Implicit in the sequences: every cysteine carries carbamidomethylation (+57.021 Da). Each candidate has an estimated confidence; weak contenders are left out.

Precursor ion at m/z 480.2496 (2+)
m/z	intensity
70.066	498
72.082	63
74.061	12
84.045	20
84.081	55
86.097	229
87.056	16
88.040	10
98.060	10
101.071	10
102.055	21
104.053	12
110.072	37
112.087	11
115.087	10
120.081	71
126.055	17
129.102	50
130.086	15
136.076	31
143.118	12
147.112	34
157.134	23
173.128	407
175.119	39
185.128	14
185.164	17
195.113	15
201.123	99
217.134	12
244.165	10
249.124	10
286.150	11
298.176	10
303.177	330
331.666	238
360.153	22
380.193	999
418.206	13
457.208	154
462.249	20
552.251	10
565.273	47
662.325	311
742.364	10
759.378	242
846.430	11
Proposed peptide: SLPPFDQR
Reliability: fair
Other possibilities: SIPPFDQR, speculative
Measured neutral mass: 958.485 Da
Identified fragments under the best match: 175.119: y1 +R; 303.177: y2 +Q; 418.206: y3 +D; 565.273: y4 +F; 662.325: y5 +P; 331.666: y5(2+); 759.378: y6 +P; 380.193: y6(2+); 201.123: b2 +SL; 298.176: b3 +P; 286.150: y2-17; 173.128: a2; 195.113: internal-PP; 360.153: internal-PFD; 457.208: internal-PPFD; 70.066: imm P; 84.045: imm Q-17; 86.097: imm L/I; 88.040: imm D; 101.071: imm Q; 112.087: imm R-17; 120.081: imm F

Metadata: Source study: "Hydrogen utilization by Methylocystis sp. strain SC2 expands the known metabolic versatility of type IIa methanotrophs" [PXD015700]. Biological source: Methylocystis hydrogenophila. Sample details: strain: SC2; material: cells. The sample was digested using trypsin. The experiment used Q Exactive as its mass spectrometer.